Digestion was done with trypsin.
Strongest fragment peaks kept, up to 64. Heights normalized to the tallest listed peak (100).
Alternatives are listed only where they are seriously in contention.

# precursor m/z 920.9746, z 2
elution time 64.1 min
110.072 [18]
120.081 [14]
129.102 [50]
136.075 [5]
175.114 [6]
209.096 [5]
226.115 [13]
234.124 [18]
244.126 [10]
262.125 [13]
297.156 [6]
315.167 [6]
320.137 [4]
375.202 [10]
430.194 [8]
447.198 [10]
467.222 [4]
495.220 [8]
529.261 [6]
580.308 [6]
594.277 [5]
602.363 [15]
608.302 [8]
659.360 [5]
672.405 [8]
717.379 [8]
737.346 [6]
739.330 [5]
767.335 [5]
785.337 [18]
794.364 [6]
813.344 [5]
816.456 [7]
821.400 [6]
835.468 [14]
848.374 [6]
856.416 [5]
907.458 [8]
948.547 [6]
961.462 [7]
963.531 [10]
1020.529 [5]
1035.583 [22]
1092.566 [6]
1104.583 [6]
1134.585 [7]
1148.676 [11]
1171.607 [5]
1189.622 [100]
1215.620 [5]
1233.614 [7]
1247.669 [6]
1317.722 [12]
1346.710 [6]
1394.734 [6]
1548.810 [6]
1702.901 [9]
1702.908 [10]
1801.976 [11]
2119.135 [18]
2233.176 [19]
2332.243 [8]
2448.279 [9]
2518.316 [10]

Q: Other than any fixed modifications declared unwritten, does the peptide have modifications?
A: No, none to report.

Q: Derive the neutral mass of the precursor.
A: The neutral mass is 1839.935 Da, from (m/z − 1.00728) × 2.

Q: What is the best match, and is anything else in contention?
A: LEDHLEGIINIFHQY
How sure: fairly high

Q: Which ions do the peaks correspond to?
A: 110.07 (imm. H), 120.08 (imm. F), 136.08 (imm. Y), 375.20 (int NIF), 447.20 (y3+), 467.22 (a4+), 495.22 (b4+), 580.31 (a5+), 594.28 (y4+), 608.30 (b5+), 737.35 (b6+), 794.36 (b7+), 821.40 (y6+), 907.46 (b8+), 1020.53 (b9+), 1104.58 (y9+), 1134.59 (b10+), 1215.62 (y10-H2O+), 1233.61 (y10+), 1247.67 (b11+), 1346.71 (y11+), 1394.73 (b12+)

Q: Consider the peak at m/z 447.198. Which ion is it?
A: The peak at m/z 447.198 is the ion y3+, which here means the last 3 residues (HQY), charge 1+.